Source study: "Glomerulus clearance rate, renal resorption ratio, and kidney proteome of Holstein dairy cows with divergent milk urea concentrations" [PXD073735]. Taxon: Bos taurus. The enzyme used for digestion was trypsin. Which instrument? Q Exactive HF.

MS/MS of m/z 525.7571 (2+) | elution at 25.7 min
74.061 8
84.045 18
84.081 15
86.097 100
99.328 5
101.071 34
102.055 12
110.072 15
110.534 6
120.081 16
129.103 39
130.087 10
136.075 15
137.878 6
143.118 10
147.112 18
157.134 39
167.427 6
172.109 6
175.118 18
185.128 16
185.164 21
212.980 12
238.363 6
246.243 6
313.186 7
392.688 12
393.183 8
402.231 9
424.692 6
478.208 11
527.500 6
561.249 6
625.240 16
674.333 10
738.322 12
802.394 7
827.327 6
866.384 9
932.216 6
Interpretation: ALQIM[+15.9949]C[+71.0371]ER [confident, 99%]
Modifications: oxidation on M5 and propionamide on C6; Molecular formula: C42H75N13O14S2; Calculated mass: 1049.4998 Da; Mass error: -0.1 ppm; Bonds covered: 5 of 7; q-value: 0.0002; Protein: Acyl-CoA dehydrogenase family member 11 (ACAD11, Q0P5G8); Location: 647-654; Precursor neutral mass: 1049.500 Da; Residues the ladder does not order: A1-L2, C6-E7
Ion assignments:
* 84.045 = immonium E-H2O
* 86.097 = immonium L/I
* 101.071 = immonium Q
* 102.055 = immonium E
* 157.134 = a2
* 175.118 = y1
* 185.128 = b2
* 313.186 = b3
* 424.692 = y6-H2O^2+
* 478.208 = y3
* 625.240 = y4
* 738.322 = y5
* 866.384 = y6